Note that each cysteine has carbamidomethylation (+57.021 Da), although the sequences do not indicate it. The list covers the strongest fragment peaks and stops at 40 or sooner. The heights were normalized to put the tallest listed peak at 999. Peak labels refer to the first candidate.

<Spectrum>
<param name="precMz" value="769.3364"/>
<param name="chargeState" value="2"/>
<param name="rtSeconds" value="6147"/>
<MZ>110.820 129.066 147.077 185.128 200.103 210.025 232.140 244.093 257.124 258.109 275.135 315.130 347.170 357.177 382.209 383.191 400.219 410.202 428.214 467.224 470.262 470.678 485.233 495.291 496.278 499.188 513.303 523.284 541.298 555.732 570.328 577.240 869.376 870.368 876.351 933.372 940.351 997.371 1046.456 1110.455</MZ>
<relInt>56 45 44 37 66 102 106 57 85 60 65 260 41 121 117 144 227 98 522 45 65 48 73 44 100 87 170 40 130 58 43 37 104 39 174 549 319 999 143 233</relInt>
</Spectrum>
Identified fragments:
129.066,b2
200.103,b3
232.140,y2
244.093,GAD internal
315.130,b4
347.170,y3
357.177,GADL internal
400.219,a5
410.202,b5-H2O
428.214,b5
470.678,y8 2+
499.188,y9 2+
513.303,a6
523.284,b6-H2O
541.298,b6
555.732,y10 2+
577.240,y5-CH4SO
876.351,y8-CH4SO
933.372,y9-CH4SO
940.351,y8
997.371,y9
1046.456,y10-CH4SO
1110.455,y10
Rank 1: AGADLIGPSDM[+15.9949]M[+15.9949]DGR [99%]
PTMs: oxidation on M11 and oxidation on M12; Formula: C60H100N18O25S2; Theoretical neutral mass: 1536.6548 Da; Error: +2.2 ppm; Bond coverage: 8 of 14; Neutral mass: 1536.658 Da; Order not shown by the fragments: A1-G2, P8-M12, G14-R15

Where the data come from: Protease used: trypsin. The instrument was Q Exactive, and the fragmentation method was HCD.